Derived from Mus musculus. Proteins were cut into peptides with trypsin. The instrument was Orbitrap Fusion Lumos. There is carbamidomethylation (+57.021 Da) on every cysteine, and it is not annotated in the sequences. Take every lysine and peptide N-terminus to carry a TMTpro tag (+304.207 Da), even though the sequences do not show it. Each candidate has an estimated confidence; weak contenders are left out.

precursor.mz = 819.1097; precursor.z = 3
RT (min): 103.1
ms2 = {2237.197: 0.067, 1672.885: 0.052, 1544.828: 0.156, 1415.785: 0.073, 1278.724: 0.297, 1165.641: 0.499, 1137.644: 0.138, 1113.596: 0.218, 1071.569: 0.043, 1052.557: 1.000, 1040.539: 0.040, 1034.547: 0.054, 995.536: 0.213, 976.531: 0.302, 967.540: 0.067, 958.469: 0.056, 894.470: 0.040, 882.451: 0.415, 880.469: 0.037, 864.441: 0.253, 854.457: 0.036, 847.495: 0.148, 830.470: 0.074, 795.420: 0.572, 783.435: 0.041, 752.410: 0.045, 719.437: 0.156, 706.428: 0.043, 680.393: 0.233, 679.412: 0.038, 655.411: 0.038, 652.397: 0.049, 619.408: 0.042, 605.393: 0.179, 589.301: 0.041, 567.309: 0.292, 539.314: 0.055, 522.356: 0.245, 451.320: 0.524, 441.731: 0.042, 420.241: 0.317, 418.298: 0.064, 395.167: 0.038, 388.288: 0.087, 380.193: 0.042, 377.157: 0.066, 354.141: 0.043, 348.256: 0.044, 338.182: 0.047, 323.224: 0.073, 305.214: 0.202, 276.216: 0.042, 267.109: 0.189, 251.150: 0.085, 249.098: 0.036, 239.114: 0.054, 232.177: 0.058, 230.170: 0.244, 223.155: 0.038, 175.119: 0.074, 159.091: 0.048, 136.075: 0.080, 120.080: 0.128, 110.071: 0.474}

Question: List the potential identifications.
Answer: DFIDSLGLLHEQNM(+15.99)AK
Confidence: firm, 99%

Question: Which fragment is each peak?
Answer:
m/z 1052.557: b7
m/z 795.420: b4
m/z 451.320: y1
m/z 1165.641: b8
m/z 110.071: H immonium
m/z 882.451: b5
m/z 420.241: b1
m/z 976.531: y6-CH4SO
m/z 1278.724: b9
m/z 567.309: b2
m/z 864.441: b5-H2O
m/z 522.356: y2
m/z 680.393: b3
m/z 1113.596: y7-CH4SO
m/z 995.536: b6
m/z 305.214: whole tag
m/z 267.109: int(HE)
m/z 605.393: y3-CH4SO
m/z 1544.828: b11
m/z 719.437: y4-CH4SO
m/z 847.495: y5-CH4SO
m/z 1137.644: a8
m/z 120.080: F immonium
m/z 251.150: int(LH)
m/z 1415.785: b10
m/z 967.540: a6
m/z 377.157: int(HEQ-H2O)
m/z 539.314: a2
m/z 1034.547: b7-H2O
m/z 239.114: int(HE-CO)
m/z 1672.885: b12
m/z 652.397: a3
m/z 380.193: int(LHE)
m/z 783.435: y4
m/z 589.301: y7^2
m/z 1040.539: y6
m/z 894.470: y5-NH3
m/z 223.155: int(LH-CO)
m/z 395.167: int(HEQ)
m/z 854.457: a5
m/z 249.098: int(HE-H2O)

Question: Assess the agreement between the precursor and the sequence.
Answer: By calculation the m/z is 819.1097, which means an error of 0.0 ppm.

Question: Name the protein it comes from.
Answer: Eukaryotic translation initiation factor 3 subunit M (Eif3m, Q99JX4), residues 261 to 276.